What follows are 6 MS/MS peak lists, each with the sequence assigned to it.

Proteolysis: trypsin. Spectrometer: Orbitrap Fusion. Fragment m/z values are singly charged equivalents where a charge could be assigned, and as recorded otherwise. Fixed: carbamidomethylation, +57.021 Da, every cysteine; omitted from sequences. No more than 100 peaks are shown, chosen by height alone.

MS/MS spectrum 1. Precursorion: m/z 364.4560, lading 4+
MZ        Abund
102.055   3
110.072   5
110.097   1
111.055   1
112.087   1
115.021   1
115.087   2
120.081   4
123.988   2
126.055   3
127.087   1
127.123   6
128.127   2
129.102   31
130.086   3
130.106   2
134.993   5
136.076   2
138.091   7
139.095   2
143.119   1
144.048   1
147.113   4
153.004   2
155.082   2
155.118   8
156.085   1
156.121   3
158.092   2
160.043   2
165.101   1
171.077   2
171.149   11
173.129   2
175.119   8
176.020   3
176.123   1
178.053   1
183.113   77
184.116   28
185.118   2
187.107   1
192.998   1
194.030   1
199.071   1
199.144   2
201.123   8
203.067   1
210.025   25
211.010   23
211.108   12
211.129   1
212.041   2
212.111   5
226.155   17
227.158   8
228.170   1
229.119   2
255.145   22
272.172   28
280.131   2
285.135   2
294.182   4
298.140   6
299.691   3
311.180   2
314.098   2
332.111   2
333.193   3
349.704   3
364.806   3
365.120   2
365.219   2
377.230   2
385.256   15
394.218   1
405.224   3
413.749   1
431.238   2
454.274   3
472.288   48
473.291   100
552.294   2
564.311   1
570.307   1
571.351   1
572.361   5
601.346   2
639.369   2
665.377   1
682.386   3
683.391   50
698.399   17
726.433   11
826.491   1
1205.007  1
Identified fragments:
m/z 147.113: y1
m/z 294.182: y2
m/z 431.238: y3
m/z 601.346: y5
m/z 201.123: y5 3+
m/z 698.399: y6
m/z 349.704: y6 2+
m/z 826.491: y7
m/z 413.749: y7 2+
m/z 564.311: y10 2+
m/z 199.144: b2
m/z 129.102: y1-H2O
m/z 130.086: y1-NH3
m/z 171.149: a2
m/z 102.055: imm. E
m/z 110.072: imm. H
m/z 120.081: imm. F
m/z 130.106: y1-H2O isotope
Sequence: VVESDVKPGLHFK - good
Modified residues: none; Share of listed intensity explained: 14%; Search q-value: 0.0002; Precursor neutral mass: 1453.795 Da

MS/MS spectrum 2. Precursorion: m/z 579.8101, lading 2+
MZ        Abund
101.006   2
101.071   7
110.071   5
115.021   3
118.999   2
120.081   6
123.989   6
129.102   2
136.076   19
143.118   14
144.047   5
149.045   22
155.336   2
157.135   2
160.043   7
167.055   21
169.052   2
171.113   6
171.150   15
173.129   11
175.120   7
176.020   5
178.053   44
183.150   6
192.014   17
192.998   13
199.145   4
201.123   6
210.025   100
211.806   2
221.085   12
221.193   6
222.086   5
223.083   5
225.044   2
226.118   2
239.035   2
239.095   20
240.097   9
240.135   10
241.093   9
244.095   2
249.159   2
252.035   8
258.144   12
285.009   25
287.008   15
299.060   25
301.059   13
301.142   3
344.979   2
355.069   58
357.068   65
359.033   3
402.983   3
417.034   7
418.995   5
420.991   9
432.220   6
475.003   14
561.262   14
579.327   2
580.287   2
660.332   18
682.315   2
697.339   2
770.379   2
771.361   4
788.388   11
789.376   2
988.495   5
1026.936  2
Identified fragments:
m/z 175.120: y1
m/z 432.220: y4
m/z 561.262: y5
m/z 660.332: y6
m/z 788.388: y7
m/z 988.495: y9
m/z 171.113: b2
m/z 258.144: b3
m/z 770.379: y7-H2O
m/z 771.361: y7-NH3
m/z 240.135: b3-H2O
m/z 143.118: a2
m/z 101.071: imm. Q
Sequence: GLSLQVEAGER - good
Modified residues: none; Share of listed intensity explained: 15%; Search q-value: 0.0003; Precursor neutral mass: 1157.606 Da

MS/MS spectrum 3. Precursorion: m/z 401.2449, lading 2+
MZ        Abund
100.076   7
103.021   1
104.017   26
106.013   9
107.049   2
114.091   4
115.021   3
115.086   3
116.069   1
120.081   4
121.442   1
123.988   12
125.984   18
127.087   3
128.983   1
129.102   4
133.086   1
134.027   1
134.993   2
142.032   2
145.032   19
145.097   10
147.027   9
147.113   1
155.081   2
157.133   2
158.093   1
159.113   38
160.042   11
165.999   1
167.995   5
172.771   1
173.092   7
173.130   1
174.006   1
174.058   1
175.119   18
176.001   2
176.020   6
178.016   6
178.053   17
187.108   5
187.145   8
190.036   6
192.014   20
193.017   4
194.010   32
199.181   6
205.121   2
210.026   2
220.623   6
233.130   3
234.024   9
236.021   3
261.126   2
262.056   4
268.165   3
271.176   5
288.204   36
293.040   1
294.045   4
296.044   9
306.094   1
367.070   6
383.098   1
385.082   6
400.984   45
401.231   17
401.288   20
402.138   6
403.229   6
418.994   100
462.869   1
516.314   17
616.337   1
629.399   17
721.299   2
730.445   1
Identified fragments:
m/z 175.119: y1
m/z 288.204: y2
m/z 403.229: y3
m/z 516.314: y4
m/z 629.399: y5
m/z 730.445: y6
m/z 173.092: b2
m/z 158.093: y1-NH3
m/z 271.176: y2-NH3
m/z 155.081: b2-H2O
m/z 268.165: b3-H2O
m/z 145.097: a2
Sequence: ATLLDLR - firm
Modified residues: none; Share of listed intensity explained: 18%; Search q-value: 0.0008; Precursor neutral mass: 800.475 Da

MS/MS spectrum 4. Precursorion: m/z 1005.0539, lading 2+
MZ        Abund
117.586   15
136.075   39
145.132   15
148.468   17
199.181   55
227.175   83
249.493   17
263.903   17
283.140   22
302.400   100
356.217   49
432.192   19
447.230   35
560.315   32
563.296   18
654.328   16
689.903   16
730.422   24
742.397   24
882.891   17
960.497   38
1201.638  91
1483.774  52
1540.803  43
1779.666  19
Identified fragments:
m/z 447.230: y5
m/z 560.315: y6
m/z 730.422: y8
m/z 960.497: y10
m/z 1201.638: y13
m/z 1483.774: y16
m/z 742.397: y16 2+
m/z 1540.803: y17
m/z 227.175: b2
m/z 356.217: b3
m/z 199.181: a2
m/z 283.140: int PGQ
Sequence: LLEIGPGQGALTEGLLGSGAR - good
Modified residues: none; Share of listed intensity explained: 63%; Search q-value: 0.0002; Precursor neutral mass: 2008.093 Da

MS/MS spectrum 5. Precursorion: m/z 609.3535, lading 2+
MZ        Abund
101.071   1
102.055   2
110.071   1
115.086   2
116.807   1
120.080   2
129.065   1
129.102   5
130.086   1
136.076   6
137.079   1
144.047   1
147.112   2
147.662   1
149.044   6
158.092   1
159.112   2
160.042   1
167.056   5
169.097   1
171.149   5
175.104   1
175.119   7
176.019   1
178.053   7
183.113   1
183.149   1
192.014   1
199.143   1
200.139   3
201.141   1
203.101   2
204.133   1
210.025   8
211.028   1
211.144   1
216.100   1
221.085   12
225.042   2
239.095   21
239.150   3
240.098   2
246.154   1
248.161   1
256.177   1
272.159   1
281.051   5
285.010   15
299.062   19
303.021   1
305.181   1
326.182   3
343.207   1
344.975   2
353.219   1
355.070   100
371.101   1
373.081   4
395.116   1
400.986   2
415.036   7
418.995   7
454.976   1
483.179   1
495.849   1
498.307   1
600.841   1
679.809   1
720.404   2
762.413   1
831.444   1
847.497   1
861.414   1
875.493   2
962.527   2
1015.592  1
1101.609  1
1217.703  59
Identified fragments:
m/z 175.119: y1
m/z 246.154: y2
m/z 343.207: y3
m/z 720.404: y6
m/z 962.527: y8
m/z 256.177: b2
m/z 498.307: b4
m/z 762.413: b6
m/z 875.493: b7
m/z 158.092: y1-NH3
m/z 326.182: y3-NH3
m/z 831.444: y7-H2O
m/z 1101.609: y9-NH3
m/z 239.150: b2-NH3
m/z 847.497: a7
m/z 600.841: precursor-NH3 2+
m/z 1217.703: precursor
m/z 102.055: imm. E
m/z 136.076: imm. Y
m/z 137.079: imm. Y isotope
Sequence: VRLEYTIPAR - good
Modified residues: none; Share of listed intensity explained: 26%; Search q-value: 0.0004; Precursor neutral mass: 1216.692 Da

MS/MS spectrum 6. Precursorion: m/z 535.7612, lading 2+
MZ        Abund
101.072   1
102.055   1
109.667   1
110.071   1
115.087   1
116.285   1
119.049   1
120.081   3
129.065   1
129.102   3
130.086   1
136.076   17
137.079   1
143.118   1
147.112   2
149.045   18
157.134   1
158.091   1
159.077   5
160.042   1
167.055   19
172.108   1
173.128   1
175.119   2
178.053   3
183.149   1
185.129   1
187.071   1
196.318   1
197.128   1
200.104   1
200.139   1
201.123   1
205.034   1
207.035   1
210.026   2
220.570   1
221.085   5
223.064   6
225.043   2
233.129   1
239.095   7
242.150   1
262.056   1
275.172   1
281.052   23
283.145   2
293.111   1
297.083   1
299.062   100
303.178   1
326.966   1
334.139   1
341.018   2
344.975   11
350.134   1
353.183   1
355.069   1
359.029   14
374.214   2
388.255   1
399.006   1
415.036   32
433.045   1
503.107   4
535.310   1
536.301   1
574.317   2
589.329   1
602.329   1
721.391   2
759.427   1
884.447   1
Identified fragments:
m/z 147.112: y1
m/z 275.172: y2
m/z 388.255: y3
m/z 574.317: y5
m/z 721.391: y6
m/z 884.447: y7
m/z 187.071: b2
m/z 350.134: b3
m/z 129.102: y1-H2O
m/z 130.086: y1-NH3
m/z 159.077: a2
m/z 101.072: imm. Q
m/z 120.081: imm. F
m/z 136.076: imm. Y
m/z 137.079: imm. Y isotope
Sequence: DAYFADLQK - good
Modified residues: none; Share of listed intensity explained: 13%; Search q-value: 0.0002; Precursor neutral mass: 1069.508 Da